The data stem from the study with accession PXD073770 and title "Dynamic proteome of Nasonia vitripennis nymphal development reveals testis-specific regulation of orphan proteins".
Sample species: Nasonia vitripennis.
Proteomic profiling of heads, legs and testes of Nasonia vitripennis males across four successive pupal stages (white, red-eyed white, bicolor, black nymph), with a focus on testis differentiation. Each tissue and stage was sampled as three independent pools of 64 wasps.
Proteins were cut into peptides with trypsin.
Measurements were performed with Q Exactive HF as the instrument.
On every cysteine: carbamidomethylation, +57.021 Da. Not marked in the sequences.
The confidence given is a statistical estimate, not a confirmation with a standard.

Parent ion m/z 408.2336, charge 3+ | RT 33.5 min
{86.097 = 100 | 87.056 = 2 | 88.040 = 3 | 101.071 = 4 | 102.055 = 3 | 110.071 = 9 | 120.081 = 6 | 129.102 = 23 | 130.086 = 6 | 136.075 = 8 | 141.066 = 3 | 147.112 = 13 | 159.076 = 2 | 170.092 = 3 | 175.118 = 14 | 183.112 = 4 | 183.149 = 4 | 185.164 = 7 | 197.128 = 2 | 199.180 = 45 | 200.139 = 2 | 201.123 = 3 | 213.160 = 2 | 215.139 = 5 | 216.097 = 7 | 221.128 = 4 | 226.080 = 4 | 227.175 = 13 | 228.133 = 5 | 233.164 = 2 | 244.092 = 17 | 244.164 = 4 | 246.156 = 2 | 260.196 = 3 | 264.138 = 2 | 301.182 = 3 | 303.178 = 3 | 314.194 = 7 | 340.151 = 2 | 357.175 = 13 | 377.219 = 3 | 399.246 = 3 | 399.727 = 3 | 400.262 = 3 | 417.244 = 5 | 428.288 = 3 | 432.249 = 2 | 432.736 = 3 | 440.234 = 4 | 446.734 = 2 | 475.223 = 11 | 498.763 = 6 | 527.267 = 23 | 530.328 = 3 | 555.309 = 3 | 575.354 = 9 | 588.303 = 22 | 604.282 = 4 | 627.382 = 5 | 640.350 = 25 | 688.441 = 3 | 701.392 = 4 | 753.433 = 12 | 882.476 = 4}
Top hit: IINEIISHQR
Confidence: 0.99
Other possibilities: -
Mass error: -3.3 ppm
Intensity explained: 63%
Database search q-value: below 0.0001
Fragment matches: 86.097 (immonium L/I), 199.180 (a2), 640.350 (y5), 527.267 (y4), 244.092 (NE internal), 175.118 (y1), 227.175 (b2), 357.175 (INE internal), 753.433 (y6), 110.071 (immonium H), 216.097 (NE-CO internal), 498.763 (y8++), 228.133 (IN internal), 440.234 (y3), 183.112 (IS-H2O internal), 882.476 (y7), 226.080 (NE-H2O internal), 101.071 (immonium Q), 303.178 (y2), 377.219 (y6++), 102.055 (immonium E), 432.736 (y7-H2O++), 201.123 (IS internal), 555.309 (y9++), 200.139 (IN-CO internal), 264.138 (y4++), 87.056 (immonium N)